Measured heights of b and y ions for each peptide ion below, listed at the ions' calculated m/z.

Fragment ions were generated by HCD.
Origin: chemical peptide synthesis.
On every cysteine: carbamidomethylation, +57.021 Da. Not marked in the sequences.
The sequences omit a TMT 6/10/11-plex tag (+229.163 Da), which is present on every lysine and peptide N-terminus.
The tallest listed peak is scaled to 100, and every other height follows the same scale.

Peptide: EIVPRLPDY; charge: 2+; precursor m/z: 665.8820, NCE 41
182.081 2 y1
297.108 7 y2
359.213 41 b1
394.161 25 y3
412.763 37 b5^2
469.305 3 b6^2
472.297 64 b2
507.245 6 y4
517.832 2 b7^2
571.365 100 b3
575.345 21 b8^2
663.346 2 y5
760.399 18 y6
824.519 1 b5
859.467 8 y7
972.551 17 y8

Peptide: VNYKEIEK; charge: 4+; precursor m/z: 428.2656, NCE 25
309.705 3 y3^2
368.906 17 y5^3
376.276 42 y1
482.305 25 b4^2
505.318 100 y2
546.826 55 b5^2
552.855 23 y5^2
603.368 5 b6^2
618.402 42 y3
747.445 23 y4

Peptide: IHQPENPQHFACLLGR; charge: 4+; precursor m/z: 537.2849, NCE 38
175.119 11 y1
232.140 12 y2
240.660 14 b2^2
304.690 42 b3^2
309.673 1 y5^2
343.254 54 b1
345.224 13 y3
353.216 2 b4^2
417.737 11 b5^2
437.565 4 b9^3
458.309 12 y4
474.759 32 b6^2
480.313 100 b2
487.255 18 y8^2
510.267 3 b11^3
513.589 4 y13^3
523.285 18 b7^2
551.285 2 y9^2
556.275 5 y14^3
587.314 10 b8^2
599.811 18 y10^2
601.305 3 b13^3
608.372 34 b3
618.339 28 y5
655.844 3 b9^2
656.833 9 y11^2
689.376 54 y6
721.354 3 y12^2
769.880 9 y13^2
834.467 2 b5
836.445 39 y7
948.510 5 b6
973.504 22 y8
1101.562 2 y9
1198.615 7 y10
1312.658 1 y11

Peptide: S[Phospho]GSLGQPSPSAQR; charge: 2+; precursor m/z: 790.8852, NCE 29
175.119 81 y1
303.178 20 y2
374.215 21 y3
397.169 96 b1
454.190 8 b2
461.247 15 y4
558.299 65 y5
645.331 15 y6
654.306 24 b4
711.328 30 b5
839.386 100 b6
870.443 14 y8
927.464 60 y9
1023.471 10 b8
1040.548 22 y10
1127.580 11 y11
1184.602 49 y12
1406.651 5 b12